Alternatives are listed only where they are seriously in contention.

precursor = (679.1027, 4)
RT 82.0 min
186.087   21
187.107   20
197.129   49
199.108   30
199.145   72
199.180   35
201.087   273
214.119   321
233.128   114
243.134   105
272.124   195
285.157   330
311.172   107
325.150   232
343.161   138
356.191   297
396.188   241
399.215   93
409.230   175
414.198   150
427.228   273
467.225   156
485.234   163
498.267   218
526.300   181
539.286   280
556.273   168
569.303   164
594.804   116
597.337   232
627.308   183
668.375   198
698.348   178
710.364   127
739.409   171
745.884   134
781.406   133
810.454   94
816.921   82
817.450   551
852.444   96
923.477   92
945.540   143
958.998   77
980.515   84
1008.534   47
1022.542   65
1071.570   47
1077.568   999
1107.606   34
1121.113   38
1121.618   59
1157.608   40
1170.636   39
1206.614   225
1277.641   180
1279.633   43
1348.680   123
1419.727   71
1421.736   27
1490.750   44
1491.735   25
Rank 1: EAAAAAAAAVAAAAAAAAAAEPYPASGTTKR [0.99]
Molecular formula: C116H189N35O40; Theoretical neutral mass: 2712.3831 Da; Error: -0.5 ppm; Share of listed intensity explained: 68%; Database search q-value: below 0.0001; Source protein: RNA demethylase ALKBH5 (Alkbh5, Q3TSG4); Protein's organism: Mus musculus; Neutral mass: 2712.382 Da; Residues the ladder does not order: E1-A2, P24-R31
Annotated peaks:
  201.09 b2
  214.12 int. AAA
  272.12 b3
  285.16 int. AAAA
  325.15 b4-H2O
  343.16 b4
  396.19 b5-H2O
  409.23 y8++
  414.20 b5
  467.23 b6-H2O
  485.23 b6
  539.29 y10++
  556.27 b7
  594.80 y11-H2O++
  627.31 b8
  698.35 b9
  710.36 y14++
  745.88 y15++
  781.41 y16++
  816.92 y17++
  817.45 y8
  852.44 y18++
  923.48 y20++
  959.00 y21++
  980.52 y9
  1008.53 y22++
  1077.57 y10
  1206.61 y11
  1277.64 y12
  1348.68 y13
  1419.73 y14
  1490.75 y15

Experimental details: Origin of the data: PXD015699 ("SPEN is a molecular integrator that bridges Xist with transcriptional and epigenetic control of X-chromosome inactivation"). Biological source: Mus musculus. Conditions of this sample: material: nuclear extract; extract: GFP-trap immunoprecipitate. Enzymatic digestion was performed using trypsin. Mass spectrometer Q Exactive HF-X, fragmentation HCD.